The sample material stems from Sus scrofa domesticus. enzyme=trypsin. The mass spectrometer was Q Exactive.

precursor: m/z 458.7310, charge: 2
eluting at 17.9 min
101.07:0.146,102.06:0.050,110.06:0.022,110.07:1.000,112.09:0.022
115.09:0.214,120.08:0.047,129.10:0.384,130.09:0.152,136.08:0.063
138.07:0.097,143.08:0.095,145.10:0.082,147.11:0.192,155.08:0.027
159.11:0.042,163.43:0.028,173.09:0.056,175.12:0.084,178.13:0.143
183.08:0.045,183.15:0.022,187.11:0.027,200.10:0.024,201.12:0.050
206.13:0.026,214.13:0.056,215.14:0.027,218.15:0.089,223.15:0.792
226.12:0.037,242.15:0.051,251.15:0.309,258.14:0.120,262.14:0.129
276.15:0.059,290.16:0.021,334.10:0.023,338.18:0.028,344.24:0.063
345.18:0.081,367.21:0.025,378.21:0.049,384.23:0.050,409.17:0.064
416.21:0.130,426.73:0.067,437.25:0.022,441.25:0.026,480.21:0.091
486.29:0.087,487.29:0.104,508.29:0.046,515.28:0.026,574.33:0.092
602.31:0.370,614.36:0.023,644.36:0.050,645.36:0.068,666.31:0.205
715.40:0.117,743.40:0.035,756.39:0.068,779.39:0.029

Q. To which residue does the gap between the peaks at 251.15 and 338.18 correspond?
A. The match is serine (S): gap 87.03, residue mass 87.03.

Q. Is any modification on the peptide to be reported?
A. Reportable modification: yes; oxidation on M6.

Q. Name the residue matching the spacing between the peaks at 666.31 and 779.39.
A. A gap of 113.08 fits leucine or isoleucine (L/I), residue mass 113.08.

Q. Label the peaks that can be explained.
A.
147.11,y1 +K
262.14,y2 +D
409.17,y3 +M[+15.9949]
480.21,y4 +A
666.31,y6 +SV
779.39,y7 +I
251.15,b2 +HI
338.18,b3 +S
437.25,b4 +V
508.29,b5 +A
129.10,y1-H2O
130.09,y1-NH3
345.18,y3-CH4SO
416.21,y4-CH4SO
515.28,y5-CH4SO
602.31,y6-CH4SO
223.15,a2
426.73,p-CH4SO 2+
159.11,SV-CO internal
187.11,SV internal
201.12,IS internal
258.14,SVA internal
334.10,AM[+15.9949]D internal
110.07,Imm-H

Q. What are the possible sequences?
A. HISVAM[+15.9949]DK
Estimated confidence: 99%
Next best: none found

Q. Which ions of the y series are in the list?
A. y1, y2, y3, y4, y6 and y7.

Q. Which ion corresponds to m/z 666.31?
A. At m/z 666.31: y6, corresponding to the last 6 residues (SVAMDK), charge 1+.

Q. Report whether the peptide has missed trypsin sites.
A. No.

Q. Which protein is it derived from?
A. Beta-1,4-galactosyltransferase (A0A8D1QSG9), residues 271 to 278; the same sequence is also encoded elsewhere (other genes: 6).